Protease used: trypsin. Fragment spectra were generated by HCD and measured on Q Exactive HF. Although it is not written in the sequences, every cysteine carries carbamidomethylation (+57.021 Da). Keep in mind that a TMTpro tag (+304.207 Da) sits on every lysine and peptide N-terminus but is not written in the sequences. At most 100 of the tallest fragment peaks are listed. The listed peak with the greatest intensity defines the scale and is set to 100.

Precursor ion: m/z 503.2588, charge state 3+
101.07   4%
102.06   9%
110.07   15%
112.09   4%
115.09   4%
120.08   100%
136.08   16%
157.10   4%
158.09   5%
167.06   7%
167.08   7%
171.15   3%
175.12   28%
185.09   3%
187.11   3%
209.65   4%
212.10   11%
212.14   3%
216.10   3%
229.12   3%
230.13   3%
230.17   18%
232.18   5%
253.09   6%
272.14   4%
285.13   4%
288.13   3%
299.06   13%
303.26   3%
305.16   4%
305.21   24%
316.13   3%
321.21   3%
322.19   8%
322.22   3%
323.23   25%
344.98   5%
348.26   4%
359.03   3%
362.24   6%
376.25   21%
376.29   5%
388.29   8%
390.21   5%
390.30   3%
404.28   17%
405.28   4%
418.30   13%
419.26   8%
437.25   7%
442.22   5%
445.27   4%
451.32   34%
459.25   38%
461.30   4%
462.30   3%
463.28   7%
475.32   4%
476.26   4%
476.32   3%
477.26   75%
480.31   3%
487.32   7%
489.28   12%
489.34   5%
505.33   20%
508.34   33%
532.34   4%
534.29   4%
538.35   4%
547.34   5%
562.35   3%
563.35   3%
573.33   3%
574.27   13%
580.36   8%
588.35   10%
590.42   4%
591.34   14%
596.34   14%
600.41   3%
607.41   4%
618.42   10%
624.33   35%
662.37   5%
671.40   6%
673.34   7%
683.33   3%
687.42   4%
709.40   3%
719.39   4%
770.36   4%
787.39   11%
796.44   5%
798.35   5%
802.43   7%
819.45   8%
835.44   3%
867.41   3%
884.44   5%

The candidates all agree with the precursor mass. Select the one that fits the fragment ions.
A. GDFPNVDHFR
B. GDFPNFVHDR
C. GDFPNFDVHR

Choose A, GDFPNVDHFR. Matching b and y ions: 11 for A, 8 for B and 8 for C.

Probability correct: 0.99
Peak identities:
- Imm-F, 120.08
- b2, 477.26
- y3, 459.25
- b3, 624.33
- y1, 175.12
- tag ion, 305.21
- Imm-H, 110.07
- a3, 596.34
- y4, 574.27
- y6, 787.39
- y2, 322.19
- y5, 673.34
- b1, 362.24
- y1-NH3, 158.09
- y3-NH3, 442.22
- y7, 884.44
- y6-NH3, 770.36
- Imm-R-NH3, 112.09
- y2-NH3, 305.16
- y3^2+, 230.13
- y7-NH3, 867.41
Probably co-isolated: ASQLDVVVTNR, charge 3, m/z 502.63; its peaks: y3 390.21, b2 463.28, y4 489.28, y5 588.35, b3 591.34, y6 687.42, b5 819.45